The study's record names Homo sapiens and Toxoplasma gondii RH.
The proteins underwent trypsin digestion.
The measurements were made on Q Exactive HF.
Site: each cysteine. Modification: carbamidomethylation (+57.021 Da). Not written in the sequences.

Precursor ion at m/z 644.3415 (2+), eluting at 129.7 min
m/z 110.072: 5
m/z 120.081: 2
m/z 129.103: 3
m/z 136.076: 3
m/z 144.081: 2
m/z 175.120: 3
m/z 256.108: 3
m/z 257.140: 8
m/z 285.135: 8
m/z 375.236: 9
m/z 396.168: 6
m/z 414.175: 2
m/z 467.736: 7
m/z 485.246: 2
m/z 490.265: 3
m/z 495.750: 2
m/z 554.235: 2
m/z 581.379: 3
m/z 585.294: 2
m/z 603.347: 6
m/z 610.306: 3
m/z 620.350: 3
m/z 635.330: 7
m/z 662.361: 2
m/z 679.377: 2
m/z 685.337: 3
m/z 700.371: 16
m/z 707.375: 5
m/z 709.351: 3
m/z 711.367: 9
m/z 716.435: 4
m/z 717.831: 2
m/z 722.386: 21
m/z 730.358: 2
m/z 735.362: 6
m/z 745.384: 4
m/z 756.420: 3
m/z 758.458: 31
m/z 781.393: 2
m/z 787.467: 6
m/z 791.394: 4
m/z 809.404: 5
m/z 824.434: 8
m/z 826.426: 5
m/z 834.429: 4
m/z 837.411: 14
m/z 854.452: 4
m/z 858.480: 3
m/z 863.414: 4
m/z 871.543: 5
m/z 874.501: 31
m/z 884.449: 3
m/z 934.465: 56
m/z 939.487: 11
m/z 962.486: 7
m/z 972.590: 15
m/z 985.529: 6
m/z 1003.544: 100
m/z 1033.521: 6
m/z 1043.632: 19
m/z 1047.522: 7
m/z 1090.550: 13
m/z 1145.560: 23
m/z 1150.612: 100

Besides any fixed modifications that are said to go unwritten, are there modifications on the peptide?
None to report.

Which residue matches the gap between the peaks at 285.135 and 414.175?
It works out to 129.040, which fits glutamate (E) (residue mass 129.043).

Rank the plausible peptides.
* HFESAILDSLR | 99%

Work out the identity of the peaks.
imm. H (110.07); imm. F (120.08); y1+ (175.12); a2+ (257.14); b2+ (285.14); y3+ (375.24); b3-H2O+ (396.17); b3+ (414.18); y4+ (490.27); b5-H2O+ (554.24); y5+ (603.35); precursor-H2O++ (635.33); b6+ (685.34); y6+ (716.44); y7+ (787.47); y8+ (874.50); y9-H2O+ (985.53); y9+ (1003.54); y10+ (1150.61)